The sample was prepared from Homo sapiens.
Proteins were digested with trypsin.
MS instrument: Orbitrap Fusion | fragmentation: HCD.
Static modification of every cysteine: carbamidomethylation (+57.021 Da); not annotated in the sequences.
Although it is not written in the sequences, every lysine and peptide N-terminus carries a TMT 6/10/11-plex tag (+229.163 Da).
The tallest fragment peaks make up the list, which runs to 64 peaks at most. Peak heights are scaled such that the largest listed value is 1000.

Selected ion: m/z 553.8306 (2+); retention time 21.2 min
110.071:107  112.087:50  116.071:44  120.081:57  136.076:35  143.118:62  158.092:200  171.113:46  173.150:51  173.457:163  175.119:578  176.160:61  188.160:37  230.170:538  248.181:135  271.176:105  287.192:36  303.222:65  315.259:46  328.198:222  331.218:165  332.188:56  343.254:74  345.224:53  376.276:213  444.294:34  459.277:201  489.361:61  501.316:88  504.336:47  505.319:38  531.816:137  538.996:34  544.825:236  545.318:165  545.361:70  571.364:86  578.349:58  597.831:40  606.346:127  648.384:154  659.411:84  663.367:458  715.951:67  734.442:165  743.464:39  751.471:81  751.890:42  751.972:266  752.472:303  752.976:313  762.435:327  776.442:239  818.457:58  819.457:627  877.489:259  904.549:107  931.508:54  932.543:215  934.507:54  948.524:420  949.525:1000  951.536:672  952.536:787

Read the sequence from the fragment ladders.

The neutral mass is 1105.647 Da for the 2+ precursor at m/z 553.8306.

Beginning at water plus a proton (19.018), read the y ions from the C-terminus:
y1 175.119: +156.101 = R
y3 345.224: +170.105 = maybe A + V, or G + L/I; order not shown
y4 444.294: +99.070 = V
y5 501.316: +57.022 = G
y6 648.384: +147.068 = F
y7 776.442: +128.058 = Q
The gap from the last y ion to the whole peptide (MH+) is 330.21, which corresponds to T with the terminal +229.16

Series: b; read from: N-terminus; start: a proton (1.007):
b1 331.218: +330.211 = T with the terminal +229.16
b2 459.277: +128.059 = Q
b3 606.346: +147.069 = F
b4 663.367: +57.021 = G
b5 762.435: +99.068 = V
b6 819.457: +57.022 = G
b7 932.543: +113.086 = L/I
Delta (MH+ - H2O - last b): 156.10 = R

The matching sequence is TQFGVGLR, which has a calculated mass of 1105.645 Da. Caveat: nothing in these steps tells L from I.

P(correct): 99%
Labelled peaks: imm(R-NH3) at 112.087, imm(F) at 120.081, y1-NH3 at 158.092, y1 at 175.119, tag ion at 230.170, y2-NH3 at 271.176, a1 at 303.222, y3-NH3 at 328.198, b1 at 331.218, y3 at 345.224, y4 at 444.294, b2 at 459.277, y5 at 501.316, prec-H2O++ at 544.825, prec-NH3++ at 545.318, a3 at 578.349, b3 at 606.346, y6 at 648.384, b4 at 663.367, a5 at 734.442, b5 at 762.435, y7 at 776.442, b6 at 819.457, a7 at 904.549, b7 at 932.543